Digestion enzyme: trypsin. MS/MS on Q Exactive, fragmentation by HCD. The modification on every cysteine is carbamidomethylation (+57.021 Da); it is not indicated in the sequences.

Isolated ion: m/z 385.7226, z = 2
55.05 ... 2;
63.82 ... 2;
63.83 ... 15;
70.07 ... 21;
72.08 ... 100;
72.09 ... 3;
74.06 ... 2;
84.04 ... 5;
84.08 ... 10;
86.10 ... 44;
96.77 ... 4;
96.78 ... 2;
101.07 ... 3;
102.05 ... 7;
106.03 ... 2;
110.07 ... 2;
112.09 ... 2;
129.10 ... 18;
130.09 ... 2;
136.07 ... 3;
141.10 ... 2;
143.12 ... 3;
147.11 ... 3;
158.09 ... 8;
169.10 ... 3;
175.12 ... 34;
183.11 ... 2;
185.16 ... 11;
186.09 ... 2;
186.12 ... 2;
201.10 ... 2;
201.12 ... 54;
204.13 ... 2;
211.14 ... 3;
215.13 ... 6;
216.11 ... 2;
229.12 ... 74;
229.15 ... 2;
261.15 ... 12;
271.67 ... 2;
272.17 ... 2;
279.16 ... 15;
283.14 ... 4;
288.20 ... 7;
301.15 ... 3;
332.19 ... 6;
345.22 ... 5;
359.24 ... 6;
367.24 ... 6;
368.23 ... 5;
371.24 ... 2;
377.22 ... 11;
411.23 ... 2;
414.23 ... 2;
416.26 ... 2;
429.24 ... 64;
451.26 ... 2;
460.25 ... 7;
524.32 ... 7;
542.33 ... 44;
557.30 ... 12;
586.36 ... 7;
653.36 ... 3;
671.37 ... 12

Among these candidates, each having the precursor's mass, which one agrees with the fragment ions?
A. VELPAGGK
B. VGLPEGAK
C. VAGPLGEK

Choice A, VELPAGGK.

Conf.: high, 99%
Peak annotations:
147.11 → y1+
204.13 → y2+
261.15 → y3+
332.19 → y4+
429.24 → y5+
215.13 → y5++
542.33 → y6+
271.67 → y6++
671.37 → y7+
229.12 → b2+
129.10 → y1-H2O+
130.09 → y1-NH3+
186.12 → y2-H2O+
653.36 → y7-H2O+
201.12 → a2+
141.10 → PA-CO internal
169.10 → PA internal
186.09 → AGG internal
211.14 → LP internal
283.14 → PAGG internal
70.07 → P immonium
72.08 → V immonium
84.04 → E-H2O immonium
84.08 → K-NH3 immonium
86.10 → L/I immonium
102.05 → E immonium